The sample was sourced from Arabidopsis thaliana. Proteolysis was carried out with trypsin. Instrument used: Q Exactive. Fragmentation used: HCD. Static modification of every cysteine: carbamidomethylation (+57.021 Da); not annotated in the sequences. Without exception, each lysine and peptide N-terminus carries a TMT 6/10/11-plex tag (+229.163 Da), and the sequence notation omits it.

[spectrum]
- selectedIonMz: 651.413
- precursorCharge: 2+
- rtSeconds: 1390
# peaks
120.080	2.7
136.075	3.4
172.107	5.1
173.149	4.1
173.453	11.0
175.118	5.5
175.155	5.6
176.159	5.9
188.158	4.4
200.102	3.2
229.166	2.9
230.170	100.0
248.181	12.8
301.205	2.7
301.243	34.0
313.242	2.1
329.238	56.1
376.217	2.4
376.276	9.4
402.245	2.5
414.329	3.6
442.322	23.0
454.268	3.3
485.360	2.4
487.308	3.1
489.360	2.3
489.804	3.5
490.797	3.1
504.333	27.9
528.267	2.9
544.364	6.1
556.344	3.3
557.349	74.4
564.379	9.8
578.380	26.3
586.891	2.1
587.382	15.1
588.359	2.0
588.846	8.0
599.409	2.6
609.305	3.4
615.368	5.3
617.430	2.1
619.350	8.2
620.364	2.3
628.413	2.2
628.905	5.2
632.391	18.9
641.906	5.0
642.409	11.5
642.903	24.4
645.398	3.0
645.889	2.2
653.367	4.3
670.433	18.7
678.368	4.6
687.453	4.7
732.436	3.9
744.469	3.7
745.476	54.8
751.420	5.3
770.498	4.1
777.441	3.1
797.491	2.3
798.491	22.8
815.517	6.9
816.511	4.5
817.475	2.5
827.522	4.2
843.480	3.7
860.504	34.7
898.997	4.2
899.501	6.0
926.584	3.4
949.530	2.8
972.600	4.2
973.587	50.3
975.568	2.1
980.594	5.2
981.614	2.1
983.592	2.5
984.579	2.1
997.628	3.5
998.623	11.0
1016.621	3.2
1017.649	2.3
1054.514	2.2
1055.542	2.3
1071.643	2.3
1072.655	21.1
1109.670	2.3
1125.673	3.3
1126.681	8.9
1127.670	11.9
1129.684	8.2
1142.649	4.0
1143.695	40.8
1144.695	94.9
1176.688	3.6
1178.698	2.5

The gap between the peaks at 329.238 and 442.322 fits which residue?
Here the gap is 113.084, a match for leucine or isoleucine (L/I) with its residue mass of 113.084.

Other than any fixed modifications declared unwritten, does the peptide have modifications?
The answer is no.

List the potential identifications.
VIDLQKQ
Posterior probability: 99%

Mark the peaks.
230.170,intact tag
557.349,b3
329.238,b1
745.476,y4
973.587,y6
860.504,y5
301.243,a1
504.333,y2
578.380,b6++
642.903,precursor-NH3++
442.322,b2
798.491,b5
632.391,y3
670.433,b4
642.409,precursor-H2O++
615.368,y3-NH3
770.498,a5
843.480,y5-NH3
414.329,a2
487.308,y2-NH3
599.409,int LQK

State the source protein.
Glutathione S-transferase F8, chloroplastic (GSTF8, Q96266), residues 257 to 263 (not unique: other genes encoding it, 3).